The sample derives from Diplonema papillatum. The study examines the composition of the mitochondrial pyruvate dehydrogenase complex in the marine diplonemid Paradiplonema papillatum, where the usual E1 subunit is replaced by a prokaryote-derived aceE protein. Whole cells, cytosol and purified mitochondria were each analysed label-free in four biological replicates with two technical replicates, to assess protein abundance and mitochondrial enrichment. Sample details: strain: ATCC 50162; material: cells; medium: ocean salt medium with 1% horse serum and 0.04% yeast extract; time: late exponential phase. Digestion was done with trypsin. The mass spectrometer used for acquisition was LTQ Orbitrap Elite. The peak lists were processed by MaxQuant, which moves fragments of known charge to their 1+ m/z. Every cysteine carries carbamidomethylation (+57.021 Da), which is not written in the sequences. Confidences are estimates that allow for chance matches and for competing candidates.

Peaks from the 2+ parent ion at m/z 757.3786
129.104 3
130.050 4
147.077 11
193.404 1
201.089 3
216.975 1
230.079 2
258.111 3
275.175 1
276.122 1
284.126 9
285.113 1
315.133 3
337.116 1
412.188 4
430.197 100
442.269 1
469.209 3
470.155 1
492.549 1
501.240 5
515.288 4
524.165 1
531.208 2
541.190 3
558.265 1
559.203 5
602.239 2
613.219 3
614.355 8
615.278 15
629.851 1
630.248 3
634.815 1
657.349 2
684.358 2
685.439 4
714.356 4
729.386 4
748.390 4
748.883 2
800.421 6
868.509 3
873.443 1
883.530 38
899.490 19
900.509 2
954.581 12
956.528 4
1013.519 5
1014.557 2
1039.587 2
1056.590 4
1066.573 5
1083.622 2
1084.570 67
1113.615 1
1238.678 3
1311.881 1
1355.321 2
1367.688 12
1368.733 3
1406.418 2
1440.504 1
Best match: TDKGLVDAVGGAPGEQ (prob. 99%)
Modified residues: none
Chemical formula: C63H104N18O25
Calculated monoisotopic mass: 1512.7420 Da
Error: +0.4 ppm
Bonds covered: 10 of 15
Protein match: Fructose-bisphosphate aldolase (ald, E0D6T1)
Observed mass: 1512.743 Da
Cleavage: one end was not made by the enzyme
Order not fixed by the main ion series: T1-L5, P13-G14
Fragment ions: {"y1-NH3": 130.050, "y1": 147.077, "y2-H2O": 258.111, "y2": 276.122, "PGE internal": 284.126, "y3-H2O": 315.133, "y4-H2O": 412.188, "y4": 430.197, "y5": 501.240, "b5": 515.288, "y6": 558.265, "b6": 614.355, "y7": 615.278, "b15²⁺": 684.358, "y8": 714.356, "b7": 729.386, "parent-H2O²⁺": 748.390, "parent-NH3²⁺": 748.883, "b8": 800.421, "b9": 899.490, "b10": 956.528, "b11": 1013.519, "a12": 1056.590, "b12-H2O": 1066.573, "b12": 1084.570, "b15": 1367.688}